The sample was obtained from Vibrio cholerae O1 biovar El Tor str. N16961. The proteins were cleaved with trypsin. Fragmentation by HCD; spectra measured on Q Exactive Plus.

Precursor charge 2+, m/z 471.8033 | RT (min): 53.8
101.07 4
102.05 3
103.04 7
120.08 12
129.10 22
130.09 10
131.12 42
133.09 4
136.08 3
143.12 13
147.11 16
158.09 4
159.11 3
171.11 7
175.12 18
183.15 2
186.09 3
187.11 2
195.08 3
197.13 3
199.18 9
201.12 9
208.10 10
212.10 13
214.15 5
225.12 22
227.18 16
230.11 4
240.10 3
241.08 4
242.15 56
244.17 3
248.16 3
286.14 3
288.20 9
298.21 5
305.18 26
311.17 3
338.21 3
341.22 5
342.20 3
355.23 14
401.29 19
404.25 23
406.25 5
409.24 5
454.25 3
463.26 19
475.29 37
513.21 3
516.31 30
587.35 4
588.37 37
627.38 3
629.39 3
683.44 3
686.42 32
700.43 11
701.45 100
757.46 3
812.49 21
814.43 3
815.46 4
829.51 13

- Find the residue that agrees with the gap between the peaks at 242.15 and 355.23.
  It works out to 113.08, which fits leucine or isoleucine (L/I) (residue mass 113.08).

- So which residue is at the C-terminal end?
  That is lysine (K).

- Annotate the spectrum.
  147.11 is y1; 248.16 is y2; 305.18 is y3; 404.25 is y4; 475.29 is y5; 588.37 is y6; 701.45 is y7; 829.51 is y8; 242.15 is b2; 355.23 is b3; 129.10 is y1-H2O; 130.09 is y1-NH3; 683.44 is y7-H2O; 812.49 is y8-NH3; 406.25 is y8-H2O^2; 225.12 is b2-NH3; 338.21 is b3-NH3; 214.15 is a2; 143.12 is AV-CO internal; 171.11 is AV internal; 199.18 is LI-CO internal; 227.18 is LI internal; 298.21 is LIA internal; 341.22 is IAVG internal; 101.07 is imm Q

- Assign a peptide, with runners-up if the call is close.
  {"IQLIAVGTK": 0.99}